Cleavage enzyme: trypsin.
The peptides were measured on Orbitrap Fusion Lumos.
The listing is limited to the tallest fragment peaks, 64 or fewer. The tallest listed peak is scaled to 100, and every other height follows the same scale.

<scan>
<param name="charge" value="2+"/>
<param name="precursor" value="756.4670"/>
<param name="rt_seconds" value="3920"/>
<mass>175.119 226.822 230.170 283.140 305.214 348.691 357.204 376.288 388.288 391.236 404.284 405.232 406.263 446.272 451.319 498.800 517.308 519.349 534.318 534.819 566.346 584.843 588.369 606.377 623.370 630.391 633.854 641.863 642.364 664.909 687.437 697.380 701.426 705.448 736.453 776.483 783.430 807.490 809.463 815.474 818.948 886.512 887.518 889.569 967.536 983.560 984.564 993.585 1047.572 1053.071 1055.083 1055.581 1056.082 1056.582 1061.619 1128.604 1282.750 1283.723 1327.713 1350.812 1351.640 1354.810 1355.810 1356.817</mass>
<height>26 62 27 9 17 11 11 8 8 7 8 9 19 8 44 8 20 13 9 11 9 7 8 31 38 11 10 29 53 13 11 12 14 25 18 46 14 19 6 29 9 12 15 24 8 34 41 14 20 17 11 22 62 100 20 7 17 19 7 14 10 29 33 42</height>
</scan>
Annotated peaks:
ion	m/z
y(1)	451.32
y(2)	566.35
y(3)	623.37
y(4)	736.45
y(5)	807.49
y(7)	993.59
b(1)	406.26
b(2)	519.35
b(3)	606.38
b(4)	705.45
b(5)	776.48
b(6)	889.57
b(8)	1061.62
b(3)-18	588.37
b(4)-18	687.44
cleaved tag	305.21
Top candidate: (tmtpro)-TLSVAIGDK(tmtpro) [confident]
Modified residues: a TMTpro tag on the N-terminus and a TMTpro tag on K9; Formula: C55[13C]14H120N12[15N]4O20; Share of listed intensity explained: 27%; Backbone bonds with an ion: 8 of 8; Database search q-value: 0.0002; Observed mass: 1510.919 Da